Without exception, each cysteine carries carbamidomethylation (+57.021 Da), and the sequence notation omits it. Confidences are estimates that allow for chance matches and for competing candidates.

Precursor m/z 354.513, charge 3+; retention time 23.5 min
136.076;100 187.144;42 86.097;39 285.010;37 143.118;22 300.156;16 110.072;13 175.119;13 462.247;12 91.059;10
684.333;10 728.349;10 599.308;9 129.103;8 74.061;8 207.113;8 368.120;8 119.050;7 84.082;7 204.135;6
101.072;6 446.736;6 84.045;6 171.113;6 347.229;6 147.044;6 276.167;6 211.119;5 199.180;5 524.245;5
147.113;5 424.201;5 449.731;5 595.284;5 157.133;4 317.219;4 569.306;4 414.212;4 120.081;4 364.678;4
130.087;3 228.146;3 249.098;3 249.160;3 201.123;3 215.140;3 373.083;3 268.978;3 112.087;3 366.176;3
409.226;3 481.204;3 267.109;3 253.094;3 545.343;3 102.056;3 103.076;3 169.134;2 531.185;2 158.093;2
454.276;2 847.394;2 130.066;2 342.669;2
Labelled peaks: 147.113 y1, 74.061 y1²⁺, 204.135 y2, 317.219 y3, 454.276 y4, 569.306 y5, 684.333 y6, 342.669 y6²⁺, 847.394 y7, 424.201 y7²⁺, 215.140 b2, 129.103 y1-H2O, 130.087 y1-NH3, 187.144 a2, 143.118 IG-CO internal, 171.113 IG internal, 253.094 DH internal, 366.176 DHI internal, 368.120 DDH internal, 481.204 DDHI internal, 531.185 YDDH internal, 84.082 Imm-K-NH3, 86.097 Imm-L/I, 110.072 Imm-H, 136.076 Imm-Y
Candidates, best first:
#1 TLYDDHIGK [0.99]
Modified residues: none; Molecular formula: C47H72N12O16; Explained intensity: 56%; Cleavages seen: 7 of 8; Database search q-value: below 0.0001; Protein match: Aspartokinase (ask, Q0RT24); Residues: 338-346; Protein's organism: Frankia alni; Stretches of unproven order: T1-L2

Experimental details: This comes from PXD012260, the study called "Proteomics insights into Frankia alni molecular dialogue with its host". The sample derives from Frankia alni ACN14a. Experimental condition: strain: ACN14a. Digestion enzyme: trypsin. MS/MS acquired on Q Exactive.